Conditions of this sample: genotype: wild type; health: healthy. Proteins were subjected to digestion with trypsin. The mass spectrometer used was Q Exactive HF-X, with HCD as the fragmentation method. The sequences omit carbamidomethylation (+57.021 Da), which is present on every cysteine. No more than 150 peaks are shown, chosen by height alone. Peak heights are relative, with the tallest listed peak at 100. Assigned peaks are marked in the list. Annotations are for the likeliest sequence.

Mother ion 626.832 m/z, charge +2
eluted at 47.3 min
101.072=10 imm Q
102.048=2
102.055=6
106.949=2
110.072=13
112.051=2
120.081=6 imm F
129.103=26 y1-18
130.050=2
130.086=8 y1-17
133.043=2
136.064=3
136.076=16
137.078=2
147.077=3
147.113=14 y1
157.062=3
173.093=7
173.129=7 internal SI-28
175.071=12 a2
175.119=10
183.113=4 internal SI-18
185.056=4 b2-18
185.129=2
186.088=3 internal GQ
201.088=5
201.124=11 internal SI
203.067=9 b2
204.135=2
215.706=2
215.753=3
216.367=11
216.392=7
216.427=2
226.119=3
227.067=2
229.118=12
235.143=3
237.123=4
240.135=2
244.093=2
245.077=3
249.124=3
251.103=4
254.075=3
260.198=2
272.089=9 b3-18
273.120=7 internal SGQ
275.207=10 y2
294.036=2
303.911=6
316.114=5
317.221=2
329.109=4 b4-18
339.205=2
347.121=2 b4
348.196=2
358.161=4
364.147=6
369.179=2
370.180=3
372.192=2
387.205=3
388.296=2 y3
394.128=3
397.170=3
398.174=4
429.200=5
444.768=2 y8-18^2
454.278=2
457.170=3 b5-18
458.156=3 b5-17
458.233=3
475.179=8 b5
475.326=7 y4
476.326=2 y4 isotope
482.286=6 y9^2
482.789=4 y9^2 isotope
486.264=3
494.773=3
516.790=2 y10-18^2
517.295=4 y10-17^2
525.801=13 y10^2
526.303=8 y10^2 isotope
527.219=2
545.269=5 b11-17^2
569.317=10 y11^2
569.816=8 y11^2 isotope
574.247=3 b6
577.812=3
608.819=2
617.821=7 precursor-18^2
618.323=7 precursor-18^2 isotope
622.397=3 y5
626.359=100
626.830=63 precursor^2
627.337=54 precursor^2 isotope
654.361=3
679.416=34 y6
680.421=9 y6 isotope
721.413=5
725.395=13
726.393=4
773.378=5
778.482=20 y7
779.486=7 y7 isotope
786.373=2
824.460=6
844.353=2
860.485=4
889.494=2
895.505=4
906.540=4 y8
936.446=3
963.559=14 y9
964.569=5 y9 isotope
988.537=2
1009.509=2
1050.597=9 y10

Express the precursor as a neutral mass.
Neutral mass = 2 × (m/z − 1.00728) = 1251.649 Da.

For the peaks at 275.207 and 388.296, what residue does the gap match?
Between the peaks lies a gap of 113.089, matching leucine or isoleucine (L/I), for which the residue mass is 113.084.

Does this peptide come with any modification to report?
No modification to report.

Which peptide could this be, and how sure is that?
DSSGQVGFSIKK, probability 0.99